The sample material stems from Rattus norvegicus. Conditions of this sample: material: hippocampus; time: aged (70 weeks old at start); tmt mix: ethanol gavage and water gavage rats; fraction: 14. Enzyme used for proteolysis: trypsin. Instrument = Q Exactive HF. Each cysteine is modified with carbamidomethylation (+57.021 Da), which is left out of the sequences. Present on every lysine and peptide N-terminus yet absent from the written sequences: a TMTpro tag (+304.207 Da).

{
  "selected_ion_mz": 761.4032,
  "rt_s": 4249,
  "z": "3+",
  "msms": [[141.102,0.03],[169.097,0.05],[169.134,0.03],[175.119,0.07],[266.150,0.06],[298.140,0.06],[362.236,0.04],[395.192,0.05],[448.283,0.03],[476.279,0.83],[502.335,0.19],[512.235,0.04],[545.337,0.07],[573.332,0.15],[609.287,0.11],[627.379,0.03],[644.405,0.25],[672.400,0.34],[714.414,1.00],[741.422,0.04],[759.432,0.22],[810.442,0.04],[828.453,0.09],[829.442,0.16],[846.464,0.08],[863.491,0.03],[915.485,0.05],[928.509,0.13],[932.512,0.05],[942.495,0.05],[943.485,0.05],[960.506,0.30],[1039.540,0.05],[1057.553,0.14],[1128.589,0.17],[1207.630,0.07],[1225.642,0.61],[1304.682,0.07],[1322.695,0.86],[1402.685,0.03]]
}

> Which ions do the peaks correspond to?
175.12 y1 +R, 502.34 y4 +TIL, 714.41 y6 +PD, 829.44 y7 +D, 928.51 y8 +V, 1128.59 y10 +AE, 1322.70 y12 +PP, 362.24 b1 +G, 476.28 b2 +N, 573.33 b3 +P, 672.40 b4 +V, 759.43 b5 +S, 846.46 b6 +S, 960.51 b7 +N, 1057.55 b8 +P, 1225.64 b10 +PA, 1304.68 y12-H2O, 741.42 b5-H2O, 828.45 b6-H2O, 942.50 b7-H2O, 943.49 b7-NH3, 1039.54 b8-H2O, 1207.63 b10-H2O, 448.28 a2, 545.34 a3, 644.41 a4, 932.51 a7, 141.10 int. PA-CO, 169.10 int. PA, 266.15 int. PPA, 298.14 int. PAE, 395.19 int. PPAE, 512.24 int. PAEVD, 609.29 int. PPAEVD

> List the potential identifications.
GNPVSSNPPAEVDPDTILR, 99%

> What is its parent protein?
Polymerase delta-interacting protein 3 (Poldip3, A6HT84), residues 381 to 399.

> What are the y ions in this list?
y1, y4, y6, y7, y8, y10 and y12.

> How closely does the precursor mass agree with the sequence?
We calculate m/z 761.4031, so the error is +0.1 ppm.

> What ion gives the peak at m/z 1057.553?
m/z 1057.553 = b8; the first 8 residues (GNPVSSNP), charge 1+.